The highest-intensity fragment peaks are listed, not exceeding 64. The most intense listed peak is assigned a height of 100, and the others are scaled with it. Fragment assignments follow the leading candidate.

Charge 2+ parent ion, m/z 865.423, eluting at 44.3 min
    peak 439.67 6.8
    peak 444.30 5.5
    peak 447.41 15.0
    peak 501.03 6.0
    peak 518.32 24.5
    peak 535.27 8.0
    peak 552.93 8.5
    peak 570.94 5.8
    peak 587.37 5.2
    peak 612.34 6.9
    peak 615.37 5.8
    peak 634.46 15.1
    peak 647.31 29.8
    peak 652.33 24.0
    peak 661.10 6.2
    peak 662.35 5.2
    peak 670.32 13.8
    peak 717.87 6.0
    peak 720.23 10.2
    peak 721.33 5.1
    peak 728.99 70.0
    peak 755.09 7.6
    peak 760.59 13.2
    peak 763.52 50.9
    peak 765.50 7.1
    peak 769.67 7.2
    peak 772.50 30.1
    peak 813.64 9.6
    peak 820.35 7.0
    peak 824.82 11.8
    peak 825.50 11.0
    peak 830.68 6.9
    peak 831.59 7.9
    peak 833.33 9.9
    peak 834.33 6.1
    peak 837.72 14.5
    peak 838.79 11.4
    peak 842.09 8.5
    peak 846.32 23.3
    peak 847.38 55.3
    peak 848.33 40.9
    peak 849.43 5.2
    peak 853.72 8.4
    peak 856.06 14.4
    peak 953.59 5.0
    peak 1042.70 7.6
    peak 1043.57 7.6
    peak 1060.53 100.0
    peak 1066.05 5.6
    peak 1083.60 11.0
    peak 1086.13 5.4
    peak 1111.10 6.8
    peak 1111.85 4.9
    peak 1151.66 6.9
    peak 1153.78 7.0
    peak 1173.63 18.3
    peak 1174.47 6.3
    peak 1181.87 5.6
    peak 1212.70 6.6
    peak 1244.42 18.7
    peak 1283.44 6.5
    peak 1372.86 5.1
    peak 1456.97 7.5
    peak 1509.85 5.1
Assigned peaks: y4 at 447.41 | y5 at 518.32 | y10++ at 587.37 | y6 at 647.31 | b7-H2O at 652.33 | b7 at 670.32 | y13++ at 728.99 | y7 at 760.59 | y14-H2O++ at 763.52 | y14++ at 772.50 | b9-NH3 at 953.59 | y9 at 1060.53 | b10 at 1083.60 | y10 at 1173.63 | y10 M+1 at 1174.47 | b11 at 1212.70 | b14-NH3 at 1509.85
Leading candidate: VSSPDAIWNLEANEGK
Conf.: confident
Competing matches: nothing close
Modifications: none | Chemical formula: C75H116N20O27 | Intensity explained: 48% | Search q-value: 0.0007 | Precursor neutral mass: 1728.831 Da | Specificity: one end was not made by the enzyme | Residues whose order the peaks leave open: V1-S2, P4-A6, W8-N9, N13-K16

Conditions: The sample was taken from Verticillium longisporum. Sample conditions: strain: Vl43; material: culture supernatant (exoproteome); medium: simulated xylem medium; time: 4 days in test medium after 4 days pre-culture. Proteolytic enzyme: trypsin. Mass spectrometer: LTQ Orbitrap Velos. Fragmentation method: CID. MS2 resolution: low (0.5 m/z tolerance).